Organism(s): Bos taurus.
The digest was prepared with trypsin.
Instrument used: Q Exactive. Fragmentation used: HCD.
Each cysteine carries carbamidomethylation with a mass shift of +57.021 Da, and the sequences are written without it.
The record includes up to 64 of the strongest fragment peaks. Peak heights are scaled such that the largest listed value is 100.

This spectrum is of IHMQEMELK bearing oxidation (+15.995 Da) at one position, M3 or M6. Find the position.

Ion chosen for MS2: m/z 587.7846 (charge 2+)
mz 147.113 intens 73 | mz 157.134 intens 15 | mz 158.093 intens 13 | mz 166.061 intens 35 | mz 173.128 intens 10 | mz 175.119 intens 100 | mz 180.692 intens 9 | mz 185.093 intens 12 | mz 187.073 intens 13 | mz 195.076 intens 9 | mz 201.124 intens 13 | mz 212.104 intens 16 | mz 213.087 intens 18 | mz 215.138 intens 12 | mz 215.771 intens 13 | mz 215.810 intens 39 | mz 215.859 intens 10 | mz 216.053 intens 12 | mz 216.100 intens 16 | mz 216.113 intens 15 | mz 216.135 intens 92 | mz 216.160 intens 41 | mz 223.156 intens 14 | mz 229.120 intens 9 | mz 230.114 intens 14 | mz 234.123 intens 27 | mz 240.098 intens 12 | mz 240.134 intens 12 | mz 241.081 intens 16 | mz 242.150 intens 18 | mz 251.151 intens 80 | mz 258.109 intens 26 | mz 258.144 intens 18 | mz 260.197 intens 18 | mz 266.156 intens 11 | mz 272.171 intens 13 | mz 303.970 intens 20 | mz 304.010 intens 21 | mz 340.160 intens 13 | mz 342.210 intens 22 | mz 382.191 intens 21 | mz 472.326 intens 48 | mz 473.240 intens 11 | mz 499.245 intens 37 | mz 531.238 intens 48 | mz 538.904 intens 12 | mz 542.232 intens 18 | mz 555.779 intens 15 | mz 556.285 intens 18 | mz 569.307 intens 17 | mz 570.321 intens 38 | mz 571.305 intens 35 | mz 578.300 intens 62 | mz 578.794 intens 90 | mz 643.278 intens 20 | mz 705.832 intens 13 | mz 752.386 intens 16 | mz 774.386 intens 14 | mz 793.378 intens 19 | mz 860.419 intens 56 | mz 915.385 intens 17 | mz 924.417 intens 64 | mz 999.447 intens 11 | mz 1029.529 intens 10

Agreement with b3 at 382.191 and y6 at 793.378 is found for M6 but not for M3. The site is M6: IHMQEM(ox)ELK.

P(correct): 99%
Labelled peaks:
ion	m/z
b2	251.151
y1	147.113
y7	924.417
y7-CH4SO	860.419
y8(2+)	531.238
y8-CH4SO(2+)	499.245
b3	382.191
y6	793.378
y2	260.197
a2	223.156